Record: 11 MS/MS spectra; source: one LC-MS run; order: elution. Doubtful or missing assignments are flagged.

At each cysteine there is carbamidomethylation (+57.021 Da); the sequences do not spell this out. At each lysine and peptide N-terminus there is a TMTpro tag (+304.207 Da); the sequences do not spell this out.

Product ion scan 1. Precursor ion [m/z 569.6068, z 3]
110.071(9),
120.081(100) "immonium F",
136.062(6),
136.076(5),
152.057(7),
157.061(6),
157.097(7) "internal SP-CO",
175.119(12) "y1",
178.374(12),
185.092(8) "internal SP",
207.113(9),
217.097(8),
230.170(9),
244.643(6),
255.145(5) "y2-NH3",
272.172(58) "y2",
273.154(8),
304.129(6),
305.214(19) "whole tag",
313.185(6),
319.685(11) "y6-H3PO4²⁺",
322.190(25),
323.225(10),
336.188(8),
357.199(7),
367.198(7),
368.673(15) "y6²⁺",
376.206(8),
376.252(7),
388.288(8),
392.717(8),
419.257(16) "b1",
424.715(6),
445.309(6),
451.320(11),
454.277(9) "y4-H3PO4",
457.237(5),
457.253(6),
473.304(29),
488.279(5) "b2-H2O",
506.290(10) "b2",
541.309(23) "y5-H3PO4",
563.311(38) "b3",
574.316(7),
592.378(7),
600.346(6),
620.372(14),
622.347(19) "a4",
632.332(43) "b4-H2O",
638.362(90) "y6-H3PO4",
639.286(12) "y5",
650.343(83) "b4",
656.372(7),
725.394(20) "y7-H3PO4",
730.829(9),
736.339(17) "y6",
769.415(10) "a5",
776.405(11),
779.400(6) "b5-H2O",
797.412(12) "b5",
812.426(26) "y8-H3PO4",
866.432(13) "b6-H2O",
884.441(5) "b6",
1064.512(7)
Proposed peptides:
  NSGSFSSPSIS[Phospho]PR, 0.98
Molecular formula: C63[13C]7H113N18[15N]2O27P
Precursor mass error: -0.7 ppm
Bond coverage: 10 of 12
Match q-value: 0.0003
Protein match: Microtubule-associated tumor suppressor 1 homolog (Mtus1, Q5HZI1)
Precursor neutral mass: 1705.799 Da

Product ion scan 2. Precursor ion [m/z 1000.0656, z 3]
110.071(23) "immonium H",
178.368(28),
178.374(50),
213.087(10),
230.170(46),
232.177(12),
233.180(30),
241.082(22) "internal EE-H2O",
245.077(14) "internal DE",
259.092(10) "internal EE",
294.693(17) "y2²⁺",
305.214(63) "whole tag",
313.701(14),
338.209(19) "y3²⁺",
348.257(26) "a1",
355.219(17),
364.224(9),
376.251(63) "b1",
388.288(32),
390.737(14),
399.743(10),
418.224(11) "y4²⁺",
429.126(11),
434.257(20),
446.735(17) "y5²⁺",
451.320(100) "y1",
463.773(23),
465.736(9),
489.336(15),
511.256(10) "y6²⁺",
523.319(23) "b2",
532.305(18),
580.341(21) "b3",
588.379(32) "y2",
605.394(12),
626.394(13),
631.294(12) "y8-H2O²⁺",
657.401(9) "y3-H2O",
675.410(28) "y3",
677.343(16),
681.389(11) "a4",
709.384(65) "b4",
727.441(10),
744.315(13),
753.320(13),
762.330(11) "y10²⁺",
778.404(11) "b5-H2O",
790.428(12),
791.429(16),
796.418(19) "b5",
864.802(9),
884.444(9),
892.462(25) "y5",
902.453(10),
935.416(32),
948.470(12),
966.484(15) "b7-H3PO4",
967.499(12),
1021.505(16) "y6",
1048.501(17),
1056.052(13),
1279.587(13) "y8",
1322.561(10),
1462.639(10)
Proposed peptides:
  AFGESS[Phospho]TES[Phospho]DEDEEEGCSHK, 0.50
  AFGESST[Phospho]ES[Phospho]DEDEEEGCSHK, 0.40
  AFGESS[Phospho]T[Phospho]ESDEDEEEGCSHK, 0.05
Localization is not certain.
Protein match: E3 ubiquitin-protein ligase PPP1R11 (Ppp1r11, Q8K1L5)
Precursor neutral mass: 2997.175 Da

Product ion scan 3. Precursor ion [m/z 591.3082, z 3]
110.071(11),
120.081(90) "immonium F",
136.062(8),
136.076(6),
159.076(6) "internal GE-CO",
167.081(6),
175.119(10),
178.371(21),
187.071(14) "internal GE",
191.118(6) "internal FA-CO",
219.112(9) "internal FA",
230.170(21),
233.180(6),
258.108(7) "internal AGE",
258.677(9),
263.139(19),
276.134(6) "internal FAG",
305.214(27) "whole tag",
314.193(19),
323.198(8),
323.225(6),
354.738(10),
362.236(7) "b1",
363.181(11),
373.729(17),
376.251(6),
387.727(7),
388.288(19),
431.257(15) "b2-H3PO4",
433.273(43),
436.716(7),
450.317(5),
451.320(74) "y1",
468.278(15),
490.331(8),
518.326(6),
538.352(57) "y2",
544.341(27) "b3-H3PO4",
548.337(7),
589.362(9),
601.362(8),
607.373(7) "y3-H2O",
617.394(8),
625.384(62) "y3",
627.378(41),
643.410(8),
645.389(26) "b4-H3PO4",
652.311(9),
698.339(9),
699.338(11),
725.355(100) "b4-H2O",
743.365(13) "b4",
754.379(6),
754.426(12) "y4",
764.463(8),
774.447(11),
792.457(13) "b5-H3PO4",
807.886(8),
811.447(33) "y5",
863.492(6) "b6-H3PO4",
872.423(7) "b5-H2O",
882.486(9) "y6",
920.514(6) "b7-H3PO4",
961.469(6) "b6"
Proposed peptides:
  GS[Phospho]LTFAGESSK, 0.99
Molecular formula: C62[13C]14H125N14[15N]4O27P
Precursor mass error: -1.3 ppm
Bond coverage: 8 of 10
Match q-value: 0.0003
Protein match: Protein FAM83H (Fam83h, Q148V8)
Precursor neutral mass: 1770.903 Da

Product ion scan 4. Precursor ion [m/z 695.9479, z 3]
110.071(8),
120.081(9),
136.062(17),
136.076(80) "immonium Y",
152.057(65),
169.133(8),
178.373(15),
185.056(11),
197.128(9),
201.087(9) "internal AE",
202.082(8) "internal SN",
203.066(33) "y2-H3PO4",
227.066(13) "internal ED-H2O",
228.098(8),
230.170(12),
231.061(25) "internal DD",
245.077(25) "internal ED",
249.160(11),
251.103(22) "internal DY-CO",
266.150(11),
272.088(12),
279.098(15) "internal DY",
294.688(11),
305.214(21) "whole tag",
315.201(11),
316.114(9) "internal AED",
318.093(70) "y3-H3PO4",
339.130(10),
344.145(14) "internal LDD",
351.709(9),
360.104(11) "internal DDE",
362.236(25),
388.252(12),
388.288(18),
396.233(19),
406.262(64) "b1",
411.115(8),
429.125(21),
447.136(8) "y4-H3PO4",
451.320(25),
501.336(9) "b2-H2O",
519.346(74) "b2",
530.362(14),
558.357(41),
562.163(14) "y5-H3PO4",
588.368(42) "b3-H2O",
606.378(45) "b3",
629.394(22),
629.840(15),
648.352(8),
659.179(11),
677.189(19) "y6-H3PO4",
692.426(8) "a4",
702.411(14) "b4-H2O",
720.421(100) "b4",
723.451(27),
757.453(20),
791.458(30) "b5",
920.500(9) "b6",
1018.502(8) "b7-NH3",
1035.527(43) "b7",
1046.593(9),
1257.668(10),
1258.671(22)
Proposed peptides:
  TLSNAEDYLDDEDS[Phospho]D, 0.99
Molecular formula: C76[13C]7H126N17[15N]2O41P
Precursor mass error: -2.5 ppm
Bond coverage: 7 of 14
Protein match: Osteoclast-stimulating factor 1 (Ostf1, Q62422)
Precursor neutral mass: 2084.822 Da

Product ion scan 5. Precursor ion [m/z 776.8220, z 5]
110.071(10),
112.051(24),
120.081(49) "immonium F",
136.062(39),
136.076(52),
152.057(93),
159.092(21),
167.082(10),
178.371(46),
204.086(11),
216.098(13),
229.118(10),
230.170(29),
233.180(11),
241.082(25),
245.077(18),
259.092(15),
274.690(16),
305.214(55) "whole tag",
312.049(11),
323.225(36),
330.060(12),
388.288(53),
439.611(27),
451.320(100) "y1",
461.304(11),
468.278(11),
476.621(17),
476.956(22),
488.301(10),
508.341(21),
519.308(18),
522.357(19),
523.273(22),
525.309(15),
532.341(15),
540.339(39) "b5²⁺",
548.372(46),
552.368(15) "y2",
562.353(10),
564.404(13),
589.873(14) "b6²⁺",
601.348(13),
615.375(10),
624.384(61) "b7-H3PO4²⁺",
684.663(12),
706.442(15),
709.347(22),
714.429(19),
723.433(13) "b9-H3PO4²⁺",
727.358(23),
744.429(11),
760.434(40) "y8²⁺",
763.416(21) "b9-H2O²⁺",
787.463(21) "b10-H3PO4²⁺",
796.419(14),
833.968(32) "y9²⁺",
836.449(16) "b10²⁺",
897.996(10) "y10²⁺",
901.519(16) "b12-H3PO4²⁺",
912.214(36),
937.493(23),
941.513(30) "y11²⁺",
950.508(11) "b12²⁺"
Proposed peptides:
  KLGGDVS[Phospho]PTQIDVSQFGSFKEDTK, 0.99
Molecular formula: C145[13C]28H280N33[15N]8O55P
Precursor mass error: -2.0 ppm
Bond coverage: 10 of 23
Protein match: Microtubule-associated protein 1B (Map1b, P14873)
Precursor neutral mass: 3879.074 Da

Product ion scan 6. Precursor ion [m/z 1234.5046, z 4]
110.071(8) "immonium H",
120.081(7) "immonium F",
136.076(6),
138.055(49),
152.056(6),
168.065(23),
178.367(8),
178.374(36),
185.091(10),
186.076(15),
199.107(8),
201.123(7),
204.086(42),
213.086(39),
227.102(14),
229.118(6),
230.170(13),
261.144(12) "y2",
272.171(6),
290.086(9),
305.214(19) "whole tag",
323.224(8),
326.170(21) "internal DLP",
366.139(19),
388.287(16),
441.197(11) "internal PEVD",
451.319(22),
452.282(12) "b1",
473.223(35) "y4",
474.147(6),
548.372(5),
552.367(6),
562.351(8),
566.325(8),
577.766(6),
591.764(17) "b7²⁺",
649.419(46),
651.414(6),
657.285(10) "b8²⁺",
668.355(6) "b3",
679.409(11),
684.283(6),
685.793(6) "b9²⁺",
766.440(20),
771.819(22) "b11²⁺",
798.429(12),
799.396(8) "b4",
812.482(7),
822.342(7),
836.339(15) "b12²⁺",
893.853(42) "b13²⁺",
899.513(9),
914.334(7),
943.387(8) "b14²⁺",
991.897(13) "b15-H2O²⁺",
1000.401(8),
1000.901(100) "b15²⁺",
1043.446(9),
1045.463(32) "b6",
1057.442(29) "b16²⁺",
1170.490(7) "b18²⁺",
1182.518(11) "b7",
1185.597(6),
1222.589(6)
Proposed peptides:
  FSEMMDHMGGDEDVDLPEVDGADDDSQDS[Phospho]DDEKM[Oxidation]PDLE, 0.55
  FSEMMDHMGGDEDVDLPEVDGADDDS[Phospho]QDSDDEKM[Oxidation]PDLE, 0.35
Localization is not certain.
Protein match: Prostaglandin E synthase 3 (Ptges3, Q9R0Q7)
Precursor neutral mass: 4933.989 Da

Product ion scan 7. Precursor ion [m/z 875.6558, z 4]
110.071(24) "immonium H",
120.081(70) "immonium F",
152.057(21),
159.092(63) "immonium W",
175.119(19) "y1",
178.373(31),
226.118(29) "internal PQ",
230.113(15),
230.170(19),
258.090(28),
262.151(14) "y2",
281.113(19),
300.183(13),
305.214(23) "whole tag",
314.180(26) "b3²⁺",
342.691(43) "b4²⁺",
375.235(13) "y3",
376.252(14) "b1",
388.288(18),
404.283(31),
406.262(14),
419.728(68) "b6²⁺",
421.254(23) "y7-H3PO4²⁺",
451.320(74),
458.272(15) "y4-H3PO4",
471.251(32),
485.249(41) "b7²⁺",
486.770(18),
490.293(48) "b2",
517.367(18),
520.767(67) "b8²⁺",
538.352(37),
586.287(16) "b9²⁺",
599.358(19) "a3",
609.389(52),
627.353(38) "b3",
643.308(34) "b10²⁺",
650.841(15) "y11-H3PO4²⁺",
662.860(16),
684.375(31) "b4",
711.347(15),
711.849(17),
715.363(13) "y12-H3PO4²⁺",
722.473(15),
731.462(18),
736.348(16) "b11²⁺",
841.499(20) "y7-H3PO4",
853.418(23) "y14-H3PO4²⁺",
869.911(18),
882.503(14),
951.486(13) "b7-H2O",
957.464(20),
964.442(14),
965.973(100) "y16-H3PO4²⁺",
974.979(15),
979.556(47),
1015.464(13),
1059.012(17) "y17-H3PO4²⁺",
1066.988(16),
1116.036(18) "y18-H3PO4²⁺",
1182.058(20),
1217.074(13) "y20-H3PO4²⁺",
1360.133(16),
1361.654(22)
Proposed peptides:
  ANHGPGMAMNWPQFEEWSADLNRT[Phospho]LSR, 0.95
Molecular formula: C143[13C]7H225N42[15N]2O47PS2
Precursor mass error: +0.5 ppm
Bond coverage: 13 of 26
Protein match: Protein kinase C and casein kinase substrate in neurons protein 2 (Pacsin2, Q9WVE8)
Precursor neutral mass: 3498.594 Da

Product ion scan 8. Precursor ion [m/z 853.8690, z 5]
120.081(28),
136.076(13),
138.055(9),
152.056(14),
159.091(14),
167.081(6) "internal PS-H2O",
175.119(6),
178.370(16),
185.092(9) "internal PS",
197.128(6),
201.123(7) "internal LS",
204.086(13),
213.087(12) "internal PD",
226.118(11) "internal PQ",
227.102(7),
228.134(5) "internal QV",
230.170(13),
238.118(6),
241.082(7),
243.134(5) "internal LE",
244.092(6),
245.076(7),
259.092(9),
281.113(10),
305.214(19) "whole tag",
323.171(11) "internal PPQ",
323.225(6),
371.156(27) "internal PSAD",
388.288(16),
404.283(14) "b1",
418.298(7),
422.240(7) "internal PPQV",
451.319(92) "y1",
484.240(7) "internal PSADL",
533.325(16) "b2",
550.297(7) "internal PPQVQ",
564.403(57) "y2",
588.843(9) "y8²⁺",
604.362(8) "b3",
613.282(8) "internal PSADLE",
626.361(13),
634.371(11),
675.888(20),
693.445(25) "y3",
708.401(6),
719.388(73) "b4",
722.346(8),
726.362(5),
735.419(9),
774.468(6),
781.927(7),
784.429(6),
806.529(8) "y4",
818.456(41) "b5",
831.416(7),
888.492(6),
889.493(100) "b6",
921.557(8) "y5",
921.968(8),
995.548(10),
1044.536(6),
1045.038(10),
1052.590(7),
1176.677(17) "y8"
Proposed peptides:
  VEADVAPPQVQGDLKT[Phospho]PDLSVQLPSADLELK, 0.55
  VEADVAPPQVQGDLKTPDLS[Phospho]VQLPSADLELK, 0.30
Localization is not certain.
Protein match: AHNAK nucleoprotein 2 (Ahnak2, A0A7N9VR94)
Precursor neutral mass: 4264.309 Da

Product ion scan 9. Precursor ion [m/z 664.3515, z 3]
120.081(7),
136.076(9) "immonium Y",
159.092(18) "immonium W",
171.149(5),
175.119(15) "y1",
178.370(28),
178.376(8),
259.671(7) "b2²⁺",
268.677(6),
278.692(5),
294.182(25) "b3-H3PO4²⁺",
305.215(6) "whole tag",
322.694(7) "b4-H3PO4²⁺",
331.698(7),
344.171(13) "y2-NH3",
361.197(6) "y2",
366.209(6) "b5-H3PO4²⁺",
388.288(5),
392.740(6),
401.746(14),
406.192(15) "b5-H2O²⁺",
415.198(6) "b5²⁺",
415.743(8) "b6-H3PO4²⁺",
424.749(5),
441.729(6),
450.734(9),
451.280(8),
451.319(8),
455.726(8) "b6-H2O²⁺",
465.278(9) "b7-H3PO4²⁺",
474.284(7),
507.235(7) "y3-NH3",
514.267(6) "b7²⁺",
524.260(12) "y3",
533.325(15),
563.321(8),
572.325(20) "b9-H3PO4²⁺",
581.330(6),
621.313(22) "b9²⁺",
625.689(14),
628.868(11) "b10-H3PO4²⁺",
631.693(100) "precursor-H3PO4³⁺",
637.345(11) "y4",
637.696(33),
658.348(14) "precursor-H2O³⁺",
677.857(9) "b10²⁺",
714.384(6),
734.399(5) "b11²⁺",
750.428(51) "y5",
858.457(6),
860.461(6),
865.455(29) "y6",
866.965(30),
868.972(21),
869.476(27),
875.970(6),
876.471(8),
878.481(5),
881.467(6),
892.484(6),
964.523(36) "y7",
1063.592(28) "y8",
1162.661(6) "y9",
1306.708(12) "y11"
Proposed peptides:
  RGS[Phospho]GSVVVDLLYWR, 0.98
Molecular formula: C81[13C]7H141N22[15N]2O26P
Precursor mass error: -1.8 ppm
Bond coverage: 11 of 13
Protein match: Isoform B of Reticulon-4 (Rtn4, Q99P72-5)
Precursor neutral mass: 1990.033 Da

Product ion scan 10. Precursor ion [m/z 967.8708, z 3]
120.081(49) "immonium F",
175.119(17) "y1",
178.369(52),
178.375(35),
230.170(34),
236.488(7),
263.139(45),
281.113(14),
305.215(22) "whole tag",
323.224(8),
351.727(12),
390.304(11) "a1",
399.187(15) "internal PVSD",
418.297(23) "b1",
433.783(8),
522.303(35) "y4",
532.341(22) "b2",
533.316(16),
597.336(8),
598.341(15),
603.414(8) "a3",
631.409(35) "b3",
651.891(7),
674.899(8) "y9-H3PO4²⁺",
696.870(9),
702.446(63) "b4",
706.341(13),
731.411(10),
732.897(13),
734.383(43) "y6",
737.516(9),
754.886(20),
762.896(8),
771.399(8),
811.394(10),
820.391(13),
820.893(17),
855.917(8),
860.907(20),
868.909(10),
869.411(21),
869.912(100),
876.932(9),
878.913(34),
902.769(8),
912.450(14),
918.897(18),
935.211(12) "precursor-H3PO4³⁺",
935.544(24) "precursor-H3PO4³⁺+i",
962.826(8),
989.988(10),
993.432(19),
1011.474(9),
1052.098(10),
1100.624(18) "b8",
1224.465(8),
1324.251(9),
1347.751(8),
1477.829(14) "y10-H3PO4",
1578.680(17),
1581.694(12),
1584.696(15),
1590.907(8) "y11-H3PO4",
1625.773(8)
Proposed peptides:
  LNVAPVSDIIEIKS[Phospho]PDTFVR, 0.99
Molecular formula: C116[13C]14H216N27[15N]4O40P
Precursor mass error: -0.1 ppm
Bond coverage: 8 of 19
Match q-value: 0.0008
Protein match: Electron transfer flavoprotein subunit alpha, mitochondrial (Etfa, Q99LC5)
Precursor neutral mass: 2900.591 Da

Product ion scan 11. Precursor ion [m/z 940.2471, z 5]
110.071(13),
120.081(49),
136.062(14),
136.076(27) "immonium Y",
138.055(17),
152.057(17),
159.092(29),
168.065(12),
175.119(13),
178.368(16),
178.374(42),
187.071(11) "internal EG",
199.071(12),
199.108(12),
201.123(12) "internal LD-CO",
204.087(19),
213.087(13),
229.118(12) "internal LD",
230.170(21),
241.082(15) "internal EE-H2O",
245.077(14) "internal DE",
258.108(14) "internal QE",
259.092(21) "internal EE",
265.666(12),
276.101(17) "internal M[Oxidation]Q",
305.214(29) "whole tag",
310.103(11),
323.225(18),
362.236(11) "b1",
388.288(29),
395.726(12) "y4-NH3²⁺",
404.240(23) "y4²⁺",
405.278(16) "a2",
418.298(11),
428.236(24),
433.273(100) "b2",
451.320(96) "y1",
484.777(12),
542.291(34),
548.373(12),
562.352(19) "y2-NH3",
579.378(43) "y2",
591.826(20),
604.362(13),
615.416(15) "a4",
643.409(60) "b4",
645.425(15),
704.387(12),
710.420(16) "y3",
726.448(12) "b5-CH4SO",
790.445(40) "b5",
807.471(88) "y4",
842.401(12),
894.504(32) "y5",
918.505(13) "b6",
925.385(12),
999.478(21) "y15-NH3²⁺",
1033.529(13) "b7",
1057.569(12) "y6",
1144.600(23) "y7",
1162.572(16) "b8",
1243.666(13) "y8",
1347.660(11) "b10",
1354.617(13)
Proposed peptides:
  GAPLM[Oxidation]QDEGQES[Phospho]LEEELDVLVLDDEGNQVSYSPMQK, 0.90
Molecular formula: C184[13C]14H317N44[15N]4O76PS2
Precursor mass error: +1.0 ppm
Bond coverage: 16 of 35
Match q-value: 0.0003
Protein match: Catenin delta 1 (Ctnnd1, E9Q8Z8)
Precursor neutral mass: 4696.199 Da

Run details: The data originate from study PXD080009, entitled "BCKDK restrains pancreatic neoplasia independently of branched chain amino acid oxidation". The sample was sourced from Mus musculus. Mouse pancreas tissue from a KRAS G12D PanIN model was analysed to study the role of BCKDK and BCKDH complex loss in pancreatic neoplasia. Phosphopeptides were enriched and quantified with TMT 16-plex labelling. Enzyme used for proteolysis: trypsin. For these measurements the instrument was Orbitrap Fusion Lumos and fragmentation was done by HCD.